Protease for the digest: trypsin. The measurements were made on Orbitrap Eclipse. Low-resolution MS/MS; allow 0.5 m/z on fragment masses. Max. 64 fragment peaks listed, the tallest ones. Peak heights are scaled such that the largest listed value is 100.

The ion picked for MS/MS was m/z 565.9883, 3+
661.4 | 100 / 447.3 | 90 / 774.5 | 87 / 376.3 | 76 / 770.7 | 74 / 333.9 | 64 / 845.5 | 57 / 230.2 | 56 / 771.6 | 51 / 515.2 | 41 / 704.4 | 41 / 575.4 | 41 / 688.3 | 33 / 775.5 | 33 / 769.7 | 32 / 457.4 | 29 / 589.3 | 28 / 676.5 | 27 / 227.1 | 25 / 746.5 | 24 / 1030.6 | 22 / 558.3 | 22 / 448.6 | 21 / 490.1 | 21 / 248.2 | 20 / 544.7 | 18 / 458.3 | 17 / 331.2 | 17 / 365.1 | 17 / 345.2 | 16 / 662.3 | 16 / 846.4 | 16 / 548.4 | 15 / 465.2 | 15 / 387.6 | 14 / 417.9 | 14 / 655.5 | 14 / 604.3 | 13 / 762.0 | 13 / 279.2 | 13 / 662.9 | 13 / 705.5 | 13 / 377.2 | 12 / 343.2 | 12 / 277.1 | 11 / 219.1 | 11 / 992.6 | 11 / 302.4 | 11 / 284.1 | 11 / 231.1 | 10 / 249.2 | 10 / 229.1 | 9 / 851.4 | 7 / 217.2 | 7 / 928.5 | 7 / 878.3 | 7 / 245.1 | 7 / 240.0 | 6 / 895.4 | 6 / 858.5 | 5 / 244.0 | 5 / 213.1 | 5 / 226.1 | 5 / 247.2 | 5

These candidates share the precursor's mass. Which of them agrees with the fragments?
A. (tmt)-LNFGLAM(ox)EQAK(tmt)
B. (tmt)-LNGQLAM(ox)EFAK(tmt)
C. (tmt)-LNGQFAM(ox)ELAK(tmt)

A = (tmt)-LNFGLAM(ox)EQAK(tmt).

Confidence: 99%
Peak labels: 661.4 = b4, 447.3 = y2, 774.5 = b5, 376.3 = y1, 845.5 = b6, 704.4 = y4, 575.4 = y3, 775.5 = b5 iso1, 457.4 = b2, 558.3 = y3-NH3, 662.3 = b4 iso1, 846.4 = b6 iso1, 387.6 = b5^2, 604.3 = b3, 705.5 = y4 iso1, 377.2 = y1 iso1, 343.2 = b1, 992.6 = b7, 851.4 = y5